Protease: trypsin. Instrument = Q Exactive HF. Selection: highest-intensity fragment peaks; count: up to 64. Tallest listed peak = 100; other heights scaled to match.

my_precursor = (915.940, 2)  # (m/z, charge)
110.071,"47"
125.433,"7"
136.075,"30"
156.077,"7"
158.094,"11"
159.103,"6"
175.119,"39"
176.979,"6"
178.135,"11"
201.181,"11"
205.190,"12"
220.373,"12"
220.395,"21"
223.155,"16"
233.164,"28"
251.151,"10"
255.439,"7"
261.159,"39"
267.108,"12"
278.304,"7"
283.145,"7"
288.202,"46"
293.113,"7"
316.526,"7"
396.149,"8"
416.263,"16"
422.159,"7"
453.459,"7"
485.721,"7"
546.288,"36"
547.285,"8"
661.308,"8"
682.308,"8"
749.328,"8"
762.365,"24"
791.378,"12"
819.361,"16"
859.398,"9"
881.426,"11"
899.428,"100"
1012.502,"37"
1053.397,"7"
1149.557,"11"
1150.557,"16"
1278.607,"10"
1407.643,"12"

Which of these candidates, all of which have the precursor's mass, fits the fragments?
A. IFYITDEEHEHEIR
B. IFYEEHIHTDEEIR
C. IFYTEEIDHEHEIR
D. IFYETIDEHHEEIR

B, IFYEEHIHTDEEIR. Per candidate, the matched b and y ions number 5 for A, 14 for B, 5 for C and 7 for D.

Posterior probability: 99%
Ion assignments:
y1 +R	175.119
y2 +I	288.202
y4 +EE	546.288
y5 +D	661.308
y6 +T	762.365
y7 +H	899.428
y8 +I	1012.502
y9 +H	1149.557
y10 +E	1278.607
y11 +E	1407.643
y13 2+ +FY	859.398
b2 +IF	261.159
b5 +YEE	682.308
b6 +H	819.361
y1-NH3	158.094
y7-H2O	881.426
a2	233.164
int. HI-CO	223.155
int. HI	251.151
int. EH	267.108
int. YE	293.113
int. EEH	396.149
immonium H	110.071
immonium Y	136.075